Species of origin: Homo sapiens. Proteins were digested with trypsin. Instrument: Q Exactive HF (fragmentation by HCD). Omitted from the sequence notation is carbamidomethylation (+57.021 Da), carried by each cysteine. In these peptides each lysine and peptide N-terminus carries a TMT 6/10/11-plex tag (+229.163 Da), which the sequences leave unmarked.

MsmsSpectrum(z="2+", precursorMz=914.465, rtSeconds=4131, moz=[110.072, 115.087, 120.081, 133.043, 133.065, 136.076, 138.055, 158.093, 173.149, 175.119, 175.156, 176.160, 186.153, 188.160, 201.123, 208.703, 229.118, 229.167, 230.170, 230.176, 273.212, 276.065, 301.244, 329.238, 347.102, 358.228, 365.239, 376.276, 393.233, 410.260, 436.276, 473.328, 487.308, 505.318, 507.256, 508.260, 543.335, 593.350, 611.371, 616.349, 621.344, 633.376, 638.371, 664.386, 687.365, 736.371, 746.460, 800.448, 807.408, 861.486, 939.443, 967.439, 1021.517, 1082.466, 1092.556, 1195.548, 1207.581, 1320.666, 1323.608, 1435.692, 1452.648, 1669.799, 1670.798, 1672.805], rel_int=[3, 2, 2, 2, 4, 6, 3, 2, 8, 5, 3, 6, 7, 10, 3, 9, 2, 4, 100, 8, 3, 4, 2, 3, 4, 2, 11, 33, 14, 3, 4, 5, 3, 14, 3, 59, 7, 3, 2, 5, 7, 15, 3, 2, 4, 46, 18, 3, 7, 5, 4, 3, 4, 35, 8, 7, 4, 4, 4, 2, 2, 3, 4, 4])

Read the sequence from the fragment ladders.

Precursor m/z = 914.465, charge = 2+, neutral mass = 1826.915 Da.

Series: y; read from: C-terminus; start: water plus a proton (19.018):
y1 376.276: +357.258 = K(+229.16)
y2 505.318: +129.042 = E
y3 633.376: +128.058 = Q
y4 746.460: +113.084 = L/I
y5 861.486: +115.026 = D
y6 1021.517: +160.031 = C(+57.02)
y7 1092.556: +71.039 = A
y8 1207.581: +115.025 = D
y9 1320.666: +113.085 = L/I
y10 1435.692: +115.026 = D
The gap from the last y ion to the whole peptide (MH+) is 392.23, which corresponds to Y with the terminal +229.16

From a start of one proton (1.007), the b ions read from the N-terminal end:
b1 393.233: +392.226 = Y with the terminal +229.16
b2 508.260: +115.027 = D
b3 621.344: +113.084 = L/I
b4 736.371: +115.027 = D
b5 807.408: +71.037 = A
b6 967.439: +160.031 = C(+57.02)
b7 1082.466: +115.027 = D
b8 1195.548: +113.082 = L/I
b9 1323.608: +128.060 = Q
b10 1452.648: +129.040 = E
Subtract the last b ion from the whole peptide (MH+, less water): 357.26 = K(+229.16)

The spectrum is assigned to YDLDACDIQEK, calculated mass 1826.913 Da. Caveat: nothing in these steps tells L from I.

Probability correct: 0.99
Explained peaks:
mz,ion
133.043,imm(C(cam))
136.076,imm(Y)
201.123,internal DL-CO
229.118,internal DL
230.170,cleaved tag
276.065,internal CD
347.102,internal DAC
365.239,a1+
376.276,y1+
393.233,b1+
487.308,y2-H2O+
505.318,y2+
508.260,b2+
593.350,a3+
616.349,y3-NH3+
621.344,b3+
633.376,y3+
736.371,b4+
746.460,y4+
807.408,b5+
861.486,y5+
939.443,a6+
967.439,b6+
1021.517,y6+
1082.466,b7+
1092.556,y7+
1195.548,b8+
1207.581,y8+
1320.666,y9+
1323.608,b9+
1435.692,y10+
1452.648,b10+